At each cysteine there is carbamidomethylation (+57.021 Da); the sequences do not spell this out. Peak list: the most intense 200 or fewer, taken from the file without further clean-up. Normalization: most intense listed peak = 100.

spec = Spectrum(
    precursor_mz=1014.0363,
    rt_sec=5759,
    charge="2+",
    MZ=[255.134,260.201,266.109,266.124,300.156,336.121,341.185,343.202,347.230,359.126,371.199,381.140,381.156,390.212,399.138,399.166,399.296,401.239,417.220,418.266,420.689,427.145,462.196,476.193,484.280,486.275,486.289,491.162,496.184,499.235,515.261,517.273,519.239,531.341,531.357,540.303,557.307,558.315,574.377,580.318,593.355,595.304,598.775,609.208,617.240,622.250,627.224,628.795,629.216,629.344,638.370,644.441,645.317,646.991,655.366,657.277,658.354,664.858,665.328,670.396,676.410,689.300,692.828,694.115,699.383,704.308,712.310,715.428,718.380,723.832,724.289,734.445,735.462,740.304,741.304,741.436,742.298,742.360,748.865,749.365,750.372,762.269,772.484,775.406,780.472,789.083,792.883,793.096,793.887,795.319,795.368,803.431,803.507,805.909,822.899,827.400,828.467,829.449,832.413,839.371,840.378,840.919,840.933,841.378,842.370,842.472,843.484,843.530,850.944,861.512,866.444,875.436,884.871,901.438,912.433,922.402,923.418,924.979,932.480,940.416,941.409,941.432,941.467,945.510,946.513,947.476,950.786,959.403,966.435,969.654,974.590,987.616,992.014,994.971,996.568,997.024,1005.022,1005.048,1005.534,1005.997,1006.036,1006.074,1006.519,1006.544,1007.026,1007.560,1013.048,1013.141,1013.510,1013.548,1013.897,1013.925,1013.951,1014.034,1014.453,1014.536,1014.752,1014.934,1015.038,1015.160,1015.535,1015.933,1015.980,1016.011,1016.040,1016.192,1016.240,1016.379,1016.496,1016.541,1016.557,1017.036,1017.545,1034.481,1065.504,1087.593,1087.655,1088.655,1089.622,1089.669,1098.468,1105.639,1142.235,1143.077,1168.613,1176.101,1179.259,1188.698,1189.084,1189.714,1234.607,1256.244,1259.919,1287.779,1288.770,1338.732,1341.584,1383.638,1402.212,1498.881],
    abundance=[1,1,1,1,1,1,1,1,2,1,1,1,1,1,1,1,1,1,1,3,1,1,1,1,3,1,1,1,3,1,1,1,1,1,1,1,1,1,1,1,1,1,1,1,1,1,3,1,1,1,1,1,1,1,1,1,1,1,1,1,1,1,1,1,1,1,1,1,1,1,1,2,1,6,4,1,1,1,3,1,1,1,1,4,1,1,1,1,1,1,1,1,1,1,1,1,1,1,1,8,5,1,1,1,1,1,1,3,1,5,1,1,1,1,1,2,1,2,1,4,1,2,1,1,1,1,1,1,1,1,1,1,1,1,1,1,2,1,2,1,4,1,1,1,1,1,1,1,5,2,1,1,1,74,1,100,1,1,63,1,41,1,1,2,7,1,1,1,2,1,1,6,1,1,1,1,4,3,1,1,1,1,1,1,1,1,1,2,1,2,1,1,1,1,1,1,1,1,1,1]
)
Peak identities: [(260.20, "y2 +LK"), (347.23, "y3 +S"), (418.27, "y4 +A"), (531.36, "y5 +L"), (644.44, "y6 +L"), (772.48, "y7 +Q"), (843.53, "y8 +A"), (1087.66, "y10 +PF"), (1188.70, "y11 +T"), (1287.78, "y12 +V"), (945.51, "y17²⁺"), (266.12, "b2 +HQ"), (381.16, "b3 +D"), (496.18, "b4 +D"), (627.22, "b5 +M"), (740.30, "b6 +I"), (839.37, "b7 +V"), (940.42, "b8 +T"), (519.24, "b9²⁺ +P"), (1383.64, "b12 +FAQ"), (748.87, "b13²⁺ +L"), (840.93, "b15²⁺ +LA"), (401.24, "y4-NH3"), (609.21, "b5-H2O"), (922.40, "b8-H2O"), (832.41, "b15-NH3²⁺"), (875.44, "b16-H2O²⁺"), (932.48, "b17-NH3²⁺"), (712.31, "a6"), (1005.02, "prec-H2O²⁺"), (1014.03, "prec²⁺"), (557.31, "int(PFAQL)"), (670.40, "int(PFAQLL)"), (741.30, "b6 13C"), (749.37, "b13²⁺ 13C"), (840.38, "b7 13C"), (841.38, "b7 13C2"), (1014.54, "prec²⁺ 13C"), (1015.04, "prec²⁺ 13C2"), (1015.54, "prec²⁺ 13C3"), (1088.66, "y10 13C")]
Possible peptides:
  HQDDMIVTPFAQLLASLK - almost certain, 99%
Modifications: none | Theoretical neutral mass: 2026.0557 Da | Error: +1.1 ppm | Intensity explained: 70% | Bond coverage: 16 of 17 | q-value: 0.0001 | Measured neutral mass: 2026.058 Da | Stretches of unproven order: L17-K18

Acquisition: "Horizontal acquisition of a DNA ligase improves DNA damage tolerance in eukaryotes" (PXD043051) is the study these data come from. The material is from Adineta vaga. For digestion, trypsin was used. Mass spectrometer: timsTOF Pro.